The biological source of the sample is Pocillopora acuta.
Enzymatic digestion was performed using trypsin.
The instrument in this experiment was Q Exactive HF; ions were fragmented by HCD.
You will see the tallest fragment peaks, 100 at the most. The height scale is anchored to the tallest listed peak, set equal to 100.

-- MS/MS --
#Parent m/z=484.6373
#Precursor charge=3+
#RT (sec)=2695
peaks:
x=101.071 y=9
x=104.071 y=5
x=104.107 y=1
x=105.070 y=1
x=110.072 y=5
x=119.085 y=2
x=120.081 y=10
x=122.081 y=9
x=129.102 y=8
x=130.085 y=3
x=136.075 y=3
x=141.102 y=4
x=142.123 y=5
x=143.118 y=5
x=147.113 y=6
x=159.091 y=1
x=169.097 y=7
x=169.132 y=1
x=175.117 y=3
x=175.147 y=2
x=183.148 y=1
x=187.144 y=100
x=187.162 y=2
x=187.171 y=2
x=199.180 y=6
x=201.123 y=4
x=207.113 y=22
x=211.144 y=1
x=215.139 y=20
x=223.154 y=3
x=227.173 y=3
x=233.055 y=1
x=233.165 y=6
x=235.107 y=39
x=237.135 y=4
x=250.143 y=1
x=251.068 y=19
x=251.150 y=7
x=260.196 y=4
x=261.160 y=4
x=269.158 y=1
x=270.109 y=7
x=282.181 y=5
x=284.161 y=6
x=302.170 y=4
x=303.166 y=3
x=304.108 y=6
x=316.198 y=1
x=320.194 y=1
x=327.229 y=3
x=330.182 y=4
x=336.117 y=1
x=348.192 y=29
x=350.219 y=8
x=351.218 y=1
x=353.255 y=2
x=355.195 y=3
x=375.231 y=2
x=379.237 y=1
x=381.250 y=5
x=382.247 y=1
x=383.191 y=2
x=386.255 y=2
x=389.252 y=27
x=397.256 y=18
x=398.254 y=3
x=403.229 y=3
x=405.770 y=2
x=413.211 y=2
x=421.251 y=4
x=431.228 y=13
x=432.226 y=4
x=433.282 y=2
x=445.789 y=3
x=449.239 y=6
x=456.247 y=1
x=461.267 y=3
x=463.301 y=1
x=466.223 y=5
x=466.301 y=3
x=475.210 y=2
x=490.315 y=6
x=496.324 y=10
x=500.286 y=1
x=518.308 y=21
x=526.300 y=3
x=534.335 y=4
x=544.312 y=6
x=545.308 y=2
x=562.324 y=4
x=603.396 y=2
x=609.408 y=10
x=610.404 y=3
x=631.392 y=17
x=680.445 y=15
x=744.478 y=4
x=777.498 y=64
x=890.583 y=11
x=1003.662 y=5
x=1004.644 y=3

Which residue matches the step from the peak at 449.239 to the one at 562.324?
Gap 113.085: leucine or isoleucine (L/I), residue mass 113.084.

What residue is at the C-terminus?
Lysine [K].

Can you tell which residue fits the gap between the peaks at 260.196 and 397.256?
With a residue mass of 137.059, histidine (H) matches the gap of 137.060.

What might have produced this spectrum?
TISFILPAIVHIK (99%)

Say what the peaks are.
- a2, 187.144
- y7, 777.498
- internal SF, 235.107
- internal ISF, 348.192
- y7++, 389.252
- internal SF-CO, 207.113
- internal PAIVH, 518.308
- b2, 215.139
- y3, 397.256
- internal PAIVHI, 631.392
- y6, 680.445
- b4-H2O, 431.228
- y8, 890.583
- Imm-F, 120.081
- y4, 496.324
- y5, 609.408
- internal IVH, 350.219
- y1-H2O, 129.102
- internal HI, 251.150
- internal PA, 169.097
- b3-H2O, 284.161
- b5-H2O, 544.312
- internal IL-CO, 199.180
- internal FI-CO, 233.165
- b4, 449.239
- y1, 147.113
- Imm-H, 110.072
- internal LPA, 282.181
- internal PAIV, 381.250
- y9, 1003.662
- b3, 302.170
- b5, 562.324
- internal VH, 237.135
- y2, 260.196
- internal PA-CO, 141.102
- internal FI, 261.160
- internal IS, 201.123
- internal ISF-H2O, 330.182
- internal IL, 227.173
- y1-NH3, 130.085
- internal HI-CO, 223.154
- internal LP-CO, 183.148
- internal IVHI, 463.301
- internal LP, 211.144

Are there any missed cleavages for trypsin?
None.

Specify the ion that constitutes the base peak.
For m/z 187.144, the assignment is a2: the first 2 residues (TI), charge 1+, minus CO.

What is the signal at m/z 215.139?
What appears at m/z 215.139 is b2, namely the first 2 residues (TI), charge 1+.

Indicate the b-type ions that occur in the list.
b2, b3, b4 and b5.